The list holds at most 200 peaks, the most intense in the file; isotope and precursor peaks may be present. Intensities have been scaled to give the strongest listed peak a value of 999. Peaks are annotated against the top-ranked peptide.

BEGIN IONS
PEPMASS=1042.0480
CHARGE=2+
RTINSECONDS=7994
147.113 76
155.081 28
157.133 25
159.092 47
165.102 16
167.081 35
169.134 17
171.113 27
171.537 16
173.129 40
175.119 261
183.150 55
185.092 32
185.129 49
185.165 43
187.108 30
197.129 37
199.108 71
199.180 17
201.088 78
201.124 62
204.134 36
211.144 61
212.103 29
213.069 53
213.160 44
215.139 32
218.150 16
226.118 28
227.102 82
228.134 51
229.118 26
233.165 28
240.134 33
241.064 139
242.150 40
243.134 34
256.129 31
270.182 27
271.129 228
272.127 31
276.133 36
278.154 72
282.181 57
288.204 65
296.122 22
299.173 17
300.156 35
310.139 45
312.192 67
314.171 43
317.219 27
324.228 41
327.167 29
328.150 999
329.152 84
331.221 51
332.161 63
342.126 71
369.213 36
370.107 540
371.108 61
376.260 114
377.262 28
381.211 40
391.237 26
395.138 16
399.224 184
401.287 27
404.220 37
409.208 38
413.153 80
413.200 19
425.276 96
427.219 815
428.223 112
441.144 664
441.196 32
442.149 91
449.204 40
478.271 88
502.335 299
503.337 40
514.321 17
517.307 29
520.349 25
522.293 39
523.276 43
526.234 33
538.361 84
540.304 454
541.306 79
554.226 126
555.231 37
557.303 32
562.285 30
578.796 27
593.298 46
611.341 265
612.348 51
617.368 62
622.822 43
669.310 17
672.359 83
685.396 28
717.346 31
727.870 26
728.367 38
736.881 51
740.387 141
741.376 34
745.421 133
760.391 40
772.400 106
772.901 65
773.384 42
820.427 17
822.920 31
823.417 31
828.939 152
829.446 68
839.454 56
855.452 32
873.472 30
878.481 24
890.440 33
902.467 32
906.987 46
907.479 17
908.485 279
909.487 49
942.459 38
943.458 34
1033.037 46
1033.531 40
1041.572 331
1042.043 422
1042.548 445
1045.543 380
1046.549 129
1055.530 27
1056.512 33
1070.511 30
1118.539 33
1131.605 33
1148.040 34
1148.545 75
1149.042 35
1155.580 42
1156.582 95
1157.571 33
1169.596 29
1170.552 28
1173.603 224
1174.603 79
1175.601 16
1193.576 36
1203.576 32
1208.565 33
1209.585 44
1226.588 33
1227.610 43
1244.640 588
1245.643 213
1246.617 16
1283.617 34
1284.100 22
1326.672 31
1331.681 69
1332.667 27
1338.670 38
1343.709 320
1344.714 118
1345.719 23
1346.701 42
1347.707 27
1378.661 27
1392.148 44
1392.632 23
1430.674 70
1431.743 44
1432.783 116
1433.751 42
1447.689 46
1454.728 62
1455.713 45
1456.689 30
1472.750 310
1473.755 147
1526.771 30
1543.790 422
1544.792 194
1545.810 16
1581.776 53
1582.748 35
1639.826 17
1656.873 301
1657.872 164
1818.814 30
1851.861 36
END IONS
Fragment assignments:
| m/z | ion |
|---|---|
| 157.133 | int. LA-CO |
| 171.113 | int. VA |
| 175.119 | y(1) |
| 185.129 | int. LA |
| 185.165 | int. VL-CO |
| 197.129 | int. TL-H2O |
| 201.088 | int. AE |
| 201.124 | int. EV-CO |
| 213.160 | int. VL |
| 215.139 | int. TL |
| 229.118 | int. EV |
| 243.134 | a(2) |
| 270.182 | int. GVL |
| 271.129 | b(2) |
| 288.204 | y(2) |
| 299.173 | int. VAQ |
| 300.156 | a(3) |
| 310.139 | b(3)-H2O |
| 314.171 | int. LAE |
| 328.150 | b(3) |
| 329.152 | b(3) iso1 |
| 399.224 | a(4) |
| 401.287 | y(3) |
| 409.208 | b(4)-H2O |
| 427.219 | b(4) |
| 428.223 | b(4) iso1 |
| 502.335 | y(4) |
| 503.337 | y(4) iso1 |
| 522.293 | b(5)-H2O |
| 540.304 | b(5) |
| 541.306 | b(5) iso1 |
| 578.796 | y(9)-NH3 2+ |
| 611.341 | b(6) |
| 612.348 | b(6) iso1 |
| 617.368 | y(5) |
| 622.822 | y(10) 2+ |
| 672.359 | y(11) 2+ |
| 727.870 | y(12)-H2O 2+ |
| 728.367 | y(12)-NH3 2+ |
| 736.881 | y(12) 2+ |
| 740.387 | b(7) |
| 745.421 | y(6) |
| 772.400 | y(13) 2+ |
| 772.901 | y(13) 2+ iso1 |
| 820.427 | y(14)-NH3 2+ |
| 828.939 | y(14) 2+ |
| 829.446 | y(14) 2+ iso1 |
| 839.454 | b(8) |
| 878.481 | y(15) 2+ |
| 906.987 | y(16) 2+ |
| 908.485 | y(7) |
| 909.487 | y(7) iso1 |
| 1033.037 | parent-H2O 2+ |
| 1033.531 | parent-H2O 2+ iso1 |
| 1042.043 | parent 2+ |
| 1042.548 | parent 2+ iso1 |
| 1045.543 | y(8) |
| 1046.549 | y(8) iso1 |
| 1156.582 | y(9)-NH3 |
| 1173.603 | y(9) |
| 1174.603 | y(9) iso1 |
| 1175.601 | y(9) iso2 |
| 1227.610 | y(10)-NH3 |
| 1244.640 | y(10) |
| 1245.643 | y(10) iso1 |
| 1326.672 | y(11)-NH3 |
| 1338.670 | b(12) |
| 1343.709 | y(11) |
| 1344.714 | y(11) iso1 |
| 1345.719 | y(11) iso2 |
| 1455.713 | y(12)-NH3 |
| 1472.750 | y(12) |
| 1473.755 | y(12) iso1 |
| 1526.771 | y(13)-NH3 |
| 1543.790 | y(13) |
| 1544.792 | y(13) iso1 |
| 1656.873 | y(14) |
| 1657.872 | y(14) iso1 |
Peptide call: [Formyl]-LEGVLAEVAQHYQDTLIR [90%]
Modifications: formylation on the N-terminus; Molecular formula: C92H147N25O30; Calculated mass: 2082.0746 Da; Matched intensity: 63%; Bonds covered: 16 of 17; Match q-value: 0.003; Protein match: Ras GTPase-activating-like protein IQGAP1 (Iqgap1, Q9JKF1); Protein positions: 568-585; Protein's organism: Mus musculus; Neutral mass: 2082.081 Da

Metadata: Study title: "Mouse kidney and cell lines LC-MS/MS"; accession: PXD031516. Sample: Mus musculus. The sample: genotype: wild type. The digesting enzyme was trypsin. The peptide ions were fragmented by HCD.